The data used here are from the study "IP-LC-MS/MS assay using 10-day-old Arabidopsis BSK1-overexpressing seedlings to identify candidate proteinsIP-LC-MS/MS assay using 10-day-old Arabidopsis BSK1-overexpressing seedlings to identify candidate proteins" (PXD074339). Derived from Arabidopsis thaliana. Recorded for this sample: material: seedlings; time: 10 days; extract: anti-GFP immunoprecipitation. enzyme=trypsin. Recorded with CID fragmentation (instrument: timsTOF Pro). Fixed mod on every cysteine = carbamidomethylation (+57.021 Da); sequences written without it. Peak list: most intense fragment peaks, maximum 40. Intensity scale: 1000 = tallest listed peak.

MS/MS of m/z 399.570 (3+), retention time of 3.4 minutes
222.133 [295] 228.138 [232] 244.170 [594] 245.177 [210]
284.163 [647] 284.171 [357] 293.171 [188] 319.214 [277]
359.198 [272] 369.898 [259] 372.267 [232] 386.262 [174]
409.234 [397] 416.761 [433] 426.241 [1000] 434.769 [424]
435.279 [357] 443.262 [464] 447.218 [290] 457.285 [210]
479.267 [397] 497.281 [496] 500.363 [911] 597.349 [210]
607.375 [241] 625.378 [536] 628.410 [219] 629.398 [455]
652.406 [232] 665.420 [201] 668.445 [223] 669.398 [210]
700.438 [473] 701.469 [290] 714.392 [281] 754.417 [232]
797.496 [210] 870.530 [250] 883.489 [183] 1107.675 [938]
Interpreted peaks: y2+ +PK at 244.170, y3+ +K at 372.267, y4+ +K at 500.363, y5+ +E at 629.398, y6+ +A at 700.438, y7+ +P at 797.496, y8++ +A at 434.769, b5+ at 497.281, y10-H2O+ at 1107.675, b5-H2O+ at 479.267, int. EKAP at 426.241, int. AEKK at 457.285
Candidates: {"AEKAPAEKKPK": "very high, 99%"}
Chemical formula: C53H93N15O16 | Theoretical neutral mass: 1195.6925 Da | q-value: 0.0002 | Observed mass: 1195.688 Da